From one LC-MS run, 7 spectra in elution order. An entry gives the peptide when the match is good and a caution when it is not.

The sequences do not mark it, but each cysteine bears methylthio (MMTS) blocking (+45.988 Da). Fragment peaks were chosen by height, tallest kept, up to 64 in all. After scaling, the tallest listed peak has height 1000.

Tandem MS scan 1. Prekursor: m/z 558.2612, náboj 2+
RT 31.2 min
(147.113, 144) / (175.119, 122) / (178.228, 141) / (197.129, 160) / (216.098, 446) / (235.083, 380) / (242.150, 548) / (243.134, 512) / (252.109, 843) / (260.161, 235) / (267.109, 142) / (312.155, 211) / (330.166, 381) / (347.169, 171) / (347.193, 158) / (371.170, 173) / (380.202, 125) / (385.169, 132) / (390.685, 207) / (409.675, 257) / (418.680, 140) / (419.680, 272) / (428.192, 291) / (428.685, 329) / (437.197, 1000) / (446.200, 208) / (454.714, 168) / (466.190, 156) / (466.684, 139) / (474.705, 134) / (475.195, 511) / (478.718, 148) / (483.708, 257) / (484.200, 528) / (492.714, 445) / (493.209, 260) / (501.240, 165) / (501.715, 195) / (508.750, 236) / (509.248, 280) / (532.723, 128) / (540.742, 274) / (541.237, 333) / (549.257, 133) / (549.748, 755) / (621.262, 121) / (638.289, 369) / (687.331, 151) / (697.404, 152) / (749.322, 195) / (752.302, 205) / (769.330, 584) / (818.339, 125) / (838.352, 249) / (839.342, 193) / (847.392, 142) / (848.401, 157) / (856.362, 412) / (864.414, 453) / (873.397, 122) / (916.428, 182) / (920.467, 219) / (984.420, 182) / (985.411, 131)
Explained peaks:
216.098: int(SQ)
235.083: b2-NH3
242.150: y2-H2O
243.134: y2-NH3
252.109: b2
260.161: y2
330.166: y3-NH3
347.193: y3
380.202: b3
385.169: b6^2
419.680: b7-H2O^2
428.685: b7^2
483.708: b8-H2O^2
484.200: b8-NH3^2
492.714: b8^2
501.240: y8^2
509.248: b4
549.257: prec-H2O^2
549.748: prec-NH3^2
621.262: b5-NH3
638.289: b5
752.302: b6-NH3
769.330: b6
838.352: b7-H2O
839.342: b7-NH3
847.392: y7-NH3
856.362: b7
864.414: y7
984.420: b8
Best match: NHKEEMSQL (99%)
Mods: none; Molecular formula: C45H74N14O17S; Theoretical neutral mass: 1114.5077 Da; Precursor error: +0.1 ppm; Bond coverage: 8 of 8; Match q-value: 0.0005; Observed mass: 1114.508 Da

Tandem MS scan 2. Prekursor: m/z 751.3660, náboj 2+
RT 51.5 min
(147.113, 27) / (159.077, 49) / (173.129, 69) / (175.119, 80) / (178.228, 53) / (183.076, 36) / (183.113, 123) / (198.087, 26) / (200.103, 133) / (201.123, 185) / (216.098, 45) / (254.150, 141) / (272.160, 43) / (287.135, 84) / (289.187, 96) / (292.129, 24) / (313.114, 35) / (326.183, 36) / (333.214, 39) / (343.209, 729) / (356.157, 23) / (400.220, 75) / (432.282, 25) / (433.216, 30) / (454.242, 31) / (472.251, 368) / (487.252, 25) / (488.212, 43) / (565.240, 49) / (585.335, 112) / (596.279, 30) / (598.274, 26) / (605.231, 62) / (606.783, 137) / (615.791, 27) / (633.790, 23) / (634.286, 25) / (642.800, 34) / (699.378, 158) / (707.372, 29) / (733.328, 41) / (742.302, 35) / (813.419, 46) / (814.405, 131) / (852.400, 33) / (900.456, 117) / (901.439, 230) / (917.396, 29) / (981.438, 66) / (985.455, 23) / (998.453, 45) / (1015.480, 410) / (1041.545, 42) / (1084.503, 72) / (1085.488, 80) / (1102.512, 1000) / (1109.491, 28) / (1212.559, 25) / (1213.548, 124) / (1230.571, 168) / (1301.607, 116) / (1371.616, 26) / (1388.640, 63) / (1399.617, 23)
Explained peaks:
159.077: int(SA)
173.129: a2
175.119: y1
183.113: b2-H2O
198.087: int(QS-H2O)
200.103: int(AQ)
201.123: b2
216.098: int(QS)
254.150: b3-H2O
272.160: b3
287.135: int(SAQ)
326.183: y3-NH3
343.209: y3
400.220: b4
454.242: y4-H2O
472.251: y4
487.252: b5
585.335: y5
606.783: y11-H2O^2
615.791: y11^2
642.800: y12-NH3^2
699.378: y6
814.405: y7
901.439: y8
917.396: b9
998.453: y9-NH3
1015.480: y9
1084.503: y10-H2O
1085.488: y10-NH3
1102.512: y10
1212.559: y11-H2O
1213.548: y11-NH3
1230.571: y11
1301.607: y12
1371.616: y13-NH3
1388.640: y13
Best match: LSAQSNSN[+0.9840]NIEPAR (95%)
Mods: deamidation on N8; Molecular formula: C60H100N20O25; Theoretical neutral mass: 1500.7168 Da; Precursor error: +0.4 ppm; Bond coverage: 12 of 13; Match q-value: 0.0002; Observed mass: 1500.717 Da

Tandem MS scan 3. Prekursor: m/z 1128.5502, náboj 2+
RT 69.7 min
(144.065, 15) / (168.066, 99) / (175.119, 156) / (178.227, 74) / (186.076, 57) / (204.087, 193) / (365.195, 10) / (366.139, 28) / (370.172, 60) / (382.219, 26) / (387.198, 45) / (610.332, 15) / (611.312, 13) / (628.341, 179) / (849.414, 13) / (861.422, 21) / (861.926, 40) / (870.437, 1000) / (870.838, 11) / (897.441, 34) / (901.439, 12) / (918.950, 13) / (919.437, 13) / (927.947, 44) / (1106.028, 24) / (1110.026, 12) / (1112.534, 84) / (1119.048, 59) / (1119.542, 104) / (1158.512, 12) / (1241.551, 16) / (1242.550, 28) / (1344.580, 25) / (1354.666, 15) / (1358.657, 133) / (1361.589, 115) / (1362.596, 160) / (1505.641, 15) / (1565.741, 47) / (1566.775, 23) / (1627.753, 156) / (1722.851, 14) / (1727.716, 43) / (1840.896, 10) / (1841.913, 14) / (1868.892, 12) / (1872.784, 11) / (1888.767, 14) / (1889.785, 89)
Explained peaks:
175.119: y1
370.172: y3-NH3
382.219: int(PQR)
387.198: y3
610.332: y5-H2O
611.312: y5-NH3
628.341: y5
861.926: y16-NH3^2
870.437: y16^2
897.441: b8
901.439: y8
918.950: y17-H2O^2
919.437: y17-NH3^2
927.947: y17^2
1119.048: prec-H2O^2
1119.542: prec-NH3^2
1354.666: b13
1358.657: y13
1627.753: b16
1722.851: y16-NH3
1840.896: a18
1841.913: a18 13C
1868.892: b18
Best match: VTAEDPQRPSSSVGTDQLPDR selected as M+1 (90%)
Mods: none; Molecular formula: C92H151N29O37; Theoretical neutral mass: 2254.0826 Da; Bond coverage: 7 of 20; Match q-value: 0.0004; Observed mass: 2255.086 Da (M+1 peak)

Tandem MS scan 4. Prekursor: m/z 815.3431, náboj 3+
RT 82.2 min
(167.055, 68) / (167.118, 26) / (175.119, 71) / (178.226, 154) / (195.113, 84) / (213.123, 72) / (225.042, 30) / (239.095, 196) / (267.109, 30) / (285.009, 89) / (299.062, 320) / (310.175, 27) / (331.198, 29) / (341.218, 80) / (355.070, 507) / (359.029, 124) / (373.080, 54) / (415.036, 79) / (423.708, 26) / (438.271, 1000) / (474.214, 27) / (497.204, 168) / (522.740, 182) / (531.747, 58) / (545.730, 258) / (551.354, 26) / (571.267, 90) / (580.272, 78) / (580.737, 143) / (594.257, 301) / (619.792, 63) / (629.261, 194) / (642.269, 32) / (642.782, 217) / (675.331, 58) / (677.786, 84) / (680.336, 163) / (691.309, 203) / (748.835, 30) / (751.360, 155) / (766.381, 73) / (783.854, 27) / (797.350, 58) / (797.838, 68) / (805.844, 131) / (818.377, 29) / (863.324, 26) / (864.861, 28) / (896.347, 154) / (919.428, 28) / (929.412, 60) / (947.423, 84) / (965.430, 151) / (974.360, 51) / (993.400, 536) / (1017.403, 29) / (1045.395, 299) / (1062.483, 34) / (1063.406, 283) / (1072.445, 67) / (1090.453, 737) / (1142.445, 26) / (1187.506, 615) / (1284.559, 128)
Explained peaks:
167.118: int(PP-CO)
195.113: int(PP)
497.204: y9^2
531.747: b10-H3PO4^2
545.730: y10^2
580.272: b11-H3PO4^2
580.737: b10^2
594.257: y11^2
629.261: b11^2
642.782: y12^2
677.786: b12^2
680.336: int(PPREEA)
691.309: y13^2
863.324: b7
896.347: y8
929.412: b17-H2O^2
965.430: b9-H3PO4
974.360: b8-H2O
993.400: y9
1045.395: b9-H2O
1062.483: b10-H3PO4
1063.406: b9
1072.445: y10-H2O
1090.453: y10
1142.445: b10-H2O
1187.506: y11
1284.559: y12
Best match: ESS[+79.9663]PPREEAPPPPPPTEDSCAK (65%); else ES[+79.9663]SPPREEAPPPPPPTEDSCAK (20%)
Observed mass: 2443.007 Da

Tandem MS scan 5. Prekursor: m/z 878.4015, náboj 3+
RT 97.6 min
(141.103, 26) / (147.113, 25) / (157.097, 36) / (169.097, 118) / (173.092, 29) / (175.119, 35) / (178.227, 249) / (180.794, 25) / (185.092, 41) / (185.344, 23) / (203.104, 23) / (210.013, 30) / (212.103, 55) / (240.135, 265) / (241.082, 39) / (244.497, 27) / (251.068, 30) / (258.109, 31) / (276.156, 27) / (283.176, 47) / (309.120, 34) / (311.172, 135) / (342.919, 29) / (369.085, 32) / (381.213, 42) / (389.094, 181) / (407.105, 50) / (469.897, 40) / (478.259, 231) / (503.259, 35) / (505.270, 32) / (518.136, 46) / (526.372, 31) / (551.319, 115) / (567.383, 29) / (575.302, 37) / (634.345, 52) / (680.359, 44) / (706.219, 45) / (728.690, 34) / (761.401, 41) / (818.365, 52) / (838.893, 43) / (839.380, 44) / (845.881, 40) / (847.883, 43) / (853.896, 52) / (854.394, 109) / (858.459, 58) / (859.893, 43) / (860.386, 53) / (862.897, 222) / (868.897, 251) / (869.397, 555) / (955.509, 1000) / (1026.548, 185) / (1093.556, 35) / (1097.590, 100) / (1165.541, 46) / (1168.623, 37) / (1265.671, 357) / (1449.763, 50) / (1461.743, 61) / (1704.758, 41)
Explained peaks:
141.103: int(PA-CO)
147.113: y1
157.097: int(PS-CO)
169.097: int(PA)
185.092: int(PS)
203.104: y3^2
212.103: int(NP)
240.135: int(PAA)
258.109: int(QE)
276.156: y2
311.172: int(PAAA)
381.213: y7^2
389.094: b3-H2O
407.105: b3
478.259: y9^2
505.270: y10-NH3^2
518.136: b4-H2O
551.319: int(PPSVAV)
575.302: y5
706.219: b6-H2O
761.401: y7
858.459: y8
955.509: y9
1026.548: y10
1097.590: y11
1168.623: y12
1265.671: y13
1449.763: y15
Best match: ECQESTSSVANPSPAAAPPSVAVEEK selected as M+2 (85%); else ECQESTSSVAN[+0.9840]PSPAAAPPSVAVEEK selected as M+1 (10%)
Mods: only the fixed ones; Molecular formula: C108H175N29O43S2; Theoretical neutral mass: 2630.1840 Da; Bond coverage: 13 of 25; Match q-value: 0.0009; Observed mass: 2632.183 Da (M+2 peak)

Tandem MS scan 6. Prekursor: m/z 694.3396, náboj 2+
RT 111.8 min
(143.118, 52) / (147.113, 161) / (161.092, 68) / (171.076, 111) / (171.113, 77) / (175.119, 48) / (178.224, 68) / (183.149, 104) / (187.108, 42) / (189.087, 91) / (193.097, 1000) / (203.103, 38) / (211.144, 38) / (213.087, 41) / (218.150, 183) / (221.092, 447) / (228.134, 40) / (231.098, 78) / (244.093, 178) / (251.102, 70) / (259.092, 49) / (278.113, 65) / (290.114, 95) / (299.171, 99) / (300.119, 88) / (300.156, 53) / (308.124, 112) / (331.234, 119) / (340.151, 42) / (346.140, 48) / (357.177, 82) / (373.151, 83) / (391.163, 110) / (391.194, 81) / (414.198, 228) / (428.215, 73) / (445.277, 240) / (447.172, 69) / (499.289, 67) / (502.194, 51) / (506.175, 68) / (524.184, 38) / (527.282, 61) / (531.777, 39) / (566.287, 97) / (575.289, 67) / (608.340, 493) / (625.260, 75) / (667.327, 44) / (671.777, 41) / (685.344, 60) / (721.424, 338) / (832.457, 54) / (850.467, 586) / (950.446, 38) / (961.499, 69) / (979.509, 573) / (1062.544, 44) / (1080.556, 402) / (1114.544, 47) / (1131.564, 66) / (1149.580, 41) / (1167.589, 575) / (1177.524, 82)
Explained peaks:
147.113: y1
161.092: int(ST-CO)
171.076: int(ST-H2O)
189.087: int(ST)
193.097: a2
203.103: int(TE-CO)
213.087: int(TE-H2O)
218.150: y2
221.092: b2
228.134: int(NL)
231.098: int(TE)
251.102: int(YS)
259.092: int(EE)
278.113: int(YN)
290.114: b3-H2O
299.171: int(NLA)
308.124: b3
331.234: y3
391.163: b4-H2O
391.194: int(IYN)
445.277: y4
447.172: int(STEE)
531.777: y9-H2O^2
575.289: y10-H2O^2
608.340: y5
721.424: y6
832.457: y7-H2O
850.467: y7
961.499: y8-H2O
979.509: y8
1062.544: y9-H2O
1080.556: y9
1149.580: y10-H2O
1167.589: y10
Best match: GYSTEEIYNLAK (99%)
Mods: none; Molecular formula: C62H94N14O22; Theoretical neutral mass: 1386.6667 Da; Precursor error: -1.5 ppm; Bond coverage: 10 of 11; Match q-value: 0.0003; Observed mass: 1386.665 Da

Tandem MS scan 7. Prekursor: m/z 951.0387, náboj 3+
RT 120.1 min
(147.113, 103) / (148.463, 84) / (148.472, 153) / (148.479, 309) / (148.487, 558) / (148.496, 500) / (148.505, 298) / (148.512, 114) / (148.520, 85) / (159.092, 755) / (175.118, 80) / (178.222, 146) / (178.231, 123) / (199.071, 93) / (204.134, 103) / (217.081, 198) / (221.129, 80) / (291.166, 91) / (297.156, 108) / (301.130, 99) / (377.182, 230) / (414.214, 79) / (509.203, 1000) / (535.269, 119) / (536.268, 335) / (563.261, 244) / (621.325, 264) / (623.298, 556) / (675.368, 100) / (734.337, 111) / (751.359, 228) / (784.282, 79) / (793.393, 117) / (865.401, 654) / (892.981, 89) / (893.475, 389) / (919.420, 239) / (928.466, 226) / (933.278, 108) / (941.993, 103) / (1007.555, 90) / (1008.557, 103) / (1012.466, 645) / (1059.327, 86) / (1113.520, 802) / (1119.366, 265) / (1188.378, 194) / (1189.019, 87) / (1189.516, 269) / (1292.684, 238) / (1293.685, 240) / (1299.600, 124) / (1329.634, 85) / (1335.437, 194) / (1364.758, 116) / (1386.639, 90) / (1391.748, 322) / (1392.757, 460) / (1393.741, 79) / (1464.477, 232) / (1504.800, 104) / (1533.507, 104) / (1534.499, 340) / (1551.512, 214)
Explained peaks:
147.113: y1
159.092: immonium W
199.071: int(SE-H2O)
217.081: int(SE)
291.166: y3
536.268: y6
623.298: y7
734.337: y8-NH3
751.359: y8
784.282: b8
865.401: y9
933.278: b9
1012.466: y10
1113.520: y11
1119.366: b10
1188.378: b11-H2O
1299.600: y12
1335.437: b12
1386.639: y13
1464.477: b13
1533.507: b14-H2O
1534.499: b14-NH3
1551.512: b14
Best match: GNSSDHEGCWSEESWTFNQSGTSGSK selected as M+1 (99%)
Mods: only the fixed ones; Molecular formula: C116H164N34O47S2; Theoretical neutral mass: 2849.0930 Da; Bond coverage: 14 of 25; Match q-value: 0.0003; Observed mass: 2850.094 Da (M+1 peak)

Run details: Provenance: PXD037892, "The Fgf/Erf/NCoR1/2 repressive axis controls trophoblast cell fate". The sample was sourced from Mus musculus. Sample details: strain: TSGFP trophoblast stem cell line; material: trophoblast stem cells; genotype: Tbl1x-3xFlag overexpression; treatment: PD0325901; dose: 3 µM; extract: anti-FLAG co-immunoprecipitation of nuclear extract, on-bead digest; method: Orbitrap Fusion Lumos. The peptides result from digestion with trypsin. For these spectra the fragmentation method was HCD.